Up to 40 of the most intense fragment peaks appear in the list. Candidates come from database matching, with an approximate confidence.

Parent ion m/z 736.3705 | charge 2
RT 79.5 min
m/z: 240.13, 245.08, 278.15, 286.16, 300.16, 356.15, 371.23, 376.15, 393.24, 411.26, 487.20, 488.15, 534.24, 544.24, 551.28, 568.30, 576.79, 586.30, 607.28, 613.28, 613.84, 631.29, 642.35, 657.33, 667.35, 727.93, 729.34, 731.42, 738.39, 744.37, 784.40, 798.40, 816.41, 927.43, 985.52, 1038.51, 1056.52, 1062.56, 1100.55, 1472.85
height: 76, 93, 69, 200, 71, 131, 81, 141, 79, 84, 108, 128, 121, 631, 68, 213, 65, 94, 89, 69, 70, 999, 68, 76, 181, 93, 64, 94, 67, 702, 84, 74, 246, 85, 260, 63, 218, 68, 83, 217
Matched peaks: 534.24 is y(4), 631.29 is y(5) +P, 744.37 is y(6) +L, 985.52 is y(9) +GLA, 1100.55 is y(10) +D, 544.24 is b(5), 657.33 is b(6) +L, 613.28 is y(5)-H2O, 798.40 is y(7)-NH3
Top candidate: [Gln->pyro-Glu]-QFIDGLALPEEEK [confident]
Modifications: cyclisation to pyroglutamate on the N-terminus
Formula: C67H102N14O23
Precursor error: +1.5 ppm
Matched intensity: 47%
Cleavages seen: 7 of 12
Protein's organism: Escherichia coli
Stretches of unproven order: Q1-I3, E10-K13

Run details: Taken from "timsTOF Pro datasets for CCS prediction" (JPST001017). In terms of species, the sample is from Escherichia coli. Tryptic digest of E. coli proteins, SCX StageTip fractionation, LC-MS/MS on timsTOF Pro with trapped ion mobility. Experimental condition: run type: fraction series; extract: tryptic digest, SCX StageTip fractionation; fraction: SCX fraction 2. The enzyme used for digestion was trypsin. Measured on timsTOF Pro.